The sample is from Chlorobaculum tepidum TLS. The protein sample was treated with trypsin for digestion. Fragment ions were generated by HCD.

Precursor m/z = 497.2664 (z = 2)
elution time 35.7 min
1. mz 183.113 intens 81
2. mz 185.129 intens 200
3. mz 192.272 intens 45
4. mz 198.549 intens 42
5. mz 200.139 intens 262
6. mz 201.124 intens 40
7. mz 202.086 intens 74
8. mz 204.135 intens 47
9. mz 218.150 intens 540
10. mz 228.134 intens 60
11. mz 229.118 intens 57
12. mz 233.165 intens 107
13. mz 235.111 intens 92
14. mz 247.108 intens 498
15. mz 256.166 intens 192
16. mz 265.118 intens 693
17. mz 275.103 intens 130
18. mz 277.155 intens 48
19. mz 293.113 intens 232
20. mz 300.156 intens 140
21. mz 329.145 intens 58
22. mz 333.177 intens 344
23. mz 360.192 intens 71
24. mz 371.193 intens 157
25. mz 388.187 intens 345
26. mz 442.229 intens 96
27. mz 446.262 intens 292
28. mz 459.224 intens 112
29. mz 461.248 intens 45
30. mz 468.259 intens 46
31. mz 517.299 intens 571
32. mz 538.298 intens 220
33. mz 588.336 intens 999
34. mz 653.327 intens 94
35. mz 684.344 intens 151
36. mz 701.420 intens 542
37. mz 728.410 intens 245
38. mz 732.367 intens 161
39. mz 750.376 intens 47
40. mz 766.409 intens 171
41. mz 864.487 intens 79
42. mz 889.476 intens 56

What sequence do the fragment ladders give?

The precursor has m/z 497.2664 and charge 2+, which gives a neutral mass of 992.518 Da.

The y ions, taken from the C-terminus, build up from water plus a proton (19.018):
y2 218.150: +199.132 = possibly A + K
y3 333.177: +115.027 = D
y4 446.262: +113.085 = L/I
y5 517.299: +71.037 = A
y6 588.336: +71.037 = A
y7 701.420: +113.084 = L/I
y8 864.487: +163.067 = Y
Last y ion to MH+: 129.04 = E

The steps fix EYLAALD<gap 199.132>, where a mass stands for residues that they leave open. Each L may be isoleucine.

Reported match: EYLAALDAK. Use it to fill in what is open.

The gap of 199.132 is AK, calculated 199.132.
Its calculated mass is 992.518 Da, and the precursor gives 992.518.

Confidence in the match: 99%
Marked peaks: 185.129 internal LA, 200.139 y2-H2O, 201.124 y2-NH3, 218.150 y2, 229.118 internal LD, 256.166 internal LAA, 265.118 a2, 275.103 b2-H2O, 277.155 internal YL, 293.113 b2, 300.156 internal ALD, 333.177 y3, 371.193 internal AALD, 388.187 b3-H2O, 446.262 y4, 459.224 b4-H2O, 517.299 y5, 588.336 y6, 701.420 y7, 864.487 y8